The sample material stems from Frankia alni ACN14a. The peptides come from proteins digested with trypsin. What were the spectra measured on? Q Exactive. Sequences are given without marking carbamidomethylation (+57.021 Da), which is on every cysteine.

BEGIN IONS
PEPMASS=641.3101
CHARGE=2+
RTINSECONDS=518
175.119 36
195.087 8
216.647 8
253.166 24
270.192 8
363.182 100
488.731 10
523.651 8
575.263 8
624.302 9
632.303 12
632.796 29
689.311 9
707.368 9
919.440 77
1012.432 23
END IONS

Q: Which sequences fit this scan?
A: LRGHENPDGMR, 0.99

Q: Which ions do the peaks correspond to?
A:
- 175.119: y1
- 363.182: y3
- 575.263: y5
- 689.311: y6
- 1012.432: y9
- 270.192: b2
- 707.368: b6
- 919.440: b8
- 488.731: b9++
- 253.166: b2-NH3
- 632.303: prec-H2O++
- 632.796: prec-NH3++
- 195.087: int(GH)

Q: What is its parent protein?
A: Phosphoserine phosphatase (serB, Q0RS21), residues 63 to 73.

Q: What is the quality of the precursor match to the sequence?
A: m/z calculated: 641.3095. Resulting error: +1.0 ppm.

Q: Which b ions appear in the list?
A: b2, b6, b8 and b9.

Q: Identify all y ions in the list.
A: y1, y3, y5, y6 and y9.